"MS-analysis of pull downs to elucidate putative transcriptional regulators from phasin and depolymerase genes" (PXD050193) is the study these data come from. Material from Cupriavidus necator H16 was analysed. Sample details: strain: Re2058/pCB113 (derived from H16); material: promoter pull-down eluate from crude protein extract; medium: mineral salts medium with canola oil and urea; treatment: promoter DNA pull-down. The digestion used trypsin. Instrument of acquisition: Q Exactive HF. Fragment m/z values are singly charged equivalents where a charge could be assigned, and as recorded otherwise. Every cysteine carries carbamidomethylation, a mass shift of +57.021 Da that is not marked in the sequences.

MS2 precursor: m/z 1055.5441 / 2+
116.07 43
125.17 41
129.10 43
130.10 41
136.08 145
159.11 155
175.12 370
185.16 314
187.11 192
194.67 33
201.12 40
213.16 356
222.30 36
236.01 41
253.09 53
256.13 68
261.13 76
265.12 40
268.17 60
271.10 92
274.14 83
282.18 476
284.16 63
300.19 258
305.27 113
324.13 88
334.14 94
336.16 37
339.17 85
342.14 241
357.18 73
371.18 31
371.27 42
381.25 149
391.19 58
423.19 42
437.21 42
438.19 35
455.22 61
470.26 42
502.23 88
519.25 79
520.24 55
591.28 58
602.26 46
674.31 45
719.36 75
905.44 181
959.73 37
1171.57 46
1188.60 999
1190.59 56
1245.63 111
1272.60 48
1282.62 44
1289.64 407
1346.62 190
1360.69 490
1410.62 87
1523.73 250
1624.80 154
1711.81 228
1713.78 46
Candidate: IVSVSTYATPSVWTVQTDR, probability 99%
Formula: C94H148N24O31 | Calculated monoisotopic mass: 2109.0742 Da | Precursor error: -0.3 ppm | Share of listed intensity explained: 72% | Species: Cupriavidus necator | Measured neutral mass: 2109.074 Da
Annotated peaks:
y1 +R 175.12
y3 +TD 391.19
y4 +Q 519.25
y6 +TV 719.36
y7 +W 905.44
y10 +PSV 1188.60
y11 +T 1289.64
y12 +A 1360.69
y13 +Y 1523.73
y14 +T 1624.80
y15 +S 1711.81
b2 +IV 213.16
b3 +S 300.19
y4-NH3 502.23
y10-NH3 1171.57
b3-H2O 282.18
b4-H2O 381.25
a2 185.16
VS-CO internal 159.11
VS internal 187.11
TV internal 201.12
SVS-H2O internal 256.13
TY internal 265.12
SVS internal 274.14
PSV internal 284.16
TYA internal 336.16
ATPS internal 357.18
STYA internal 423.19
imm(Y) 136.08